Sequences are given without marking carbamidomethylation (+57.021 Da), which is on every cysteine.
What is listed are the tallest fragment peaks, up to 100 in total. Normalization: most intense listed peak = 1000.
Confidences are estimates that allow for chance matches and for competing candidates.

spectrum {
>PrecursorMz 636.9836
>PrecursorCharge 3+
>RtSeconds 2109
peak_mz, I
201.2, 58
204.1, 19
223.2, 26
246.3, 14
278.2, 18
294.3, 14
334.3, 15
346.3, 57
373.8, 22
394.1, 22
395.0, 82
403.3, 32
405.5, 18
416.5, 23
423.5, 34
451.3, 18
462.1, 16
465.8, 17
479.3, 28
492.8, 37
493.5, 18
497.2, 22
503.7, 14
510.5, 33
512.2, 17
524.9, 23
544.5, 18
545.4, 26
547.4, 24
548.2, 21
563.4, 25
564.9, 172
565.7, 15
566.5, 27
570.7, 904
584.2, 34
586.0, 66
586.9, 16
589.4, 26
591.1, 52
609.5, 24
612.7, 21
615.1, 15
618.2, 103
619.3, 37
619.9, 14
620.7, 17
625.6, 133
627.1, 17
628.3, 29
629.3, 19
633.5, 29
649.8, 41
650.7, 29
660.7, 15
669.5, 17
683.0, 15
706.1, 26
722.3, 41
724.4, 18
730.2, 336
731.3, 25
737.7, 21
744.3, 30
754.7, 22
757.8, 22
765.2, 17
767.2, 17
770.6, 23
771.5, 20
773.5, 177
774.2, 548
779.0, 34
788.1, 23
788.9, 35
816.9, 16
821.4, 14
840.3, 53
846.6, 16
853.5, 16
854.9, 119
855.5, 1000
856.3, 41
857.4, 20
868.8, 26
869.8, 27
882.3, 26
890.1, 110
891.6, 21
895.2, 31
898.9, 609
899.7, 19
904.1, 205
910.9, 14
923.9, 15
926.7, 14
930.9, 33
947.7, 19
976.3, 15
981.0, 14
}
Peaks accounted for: y5 545.4; y7++ +QD 395.0; y9++ +PV 492.8; y13++ 730.2; y14++ +S 773.5; y15++ +Y 854.9; y15+++ 570.7; b2 +LS 201.2; b11++ 625.6; b6-H2O 722.3
Call: LSYSCEKGPVQDEVIGK (99%)
Mods: only the fixed ones
Theoretical neutral mass: 1907.9299 Da
Matched intensity: 29%
Backbone bonds with an ion: 7 of 16
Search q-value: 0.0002
Residues the ladder does not order: L1-S2, C5-G8, P9-V10, E13-K17

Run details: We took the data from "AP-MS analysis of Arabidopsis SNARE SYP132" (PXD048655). The specimen is from Arabidopsis thaliana. Sample details: material: plasma membrane fraction, GFP-trap co-immunoprecipitate. enzyme=trypsin. Acquisition: CID on LTQ Orbitrap Elite. Fragment m/z values are accurate only to about 0.5.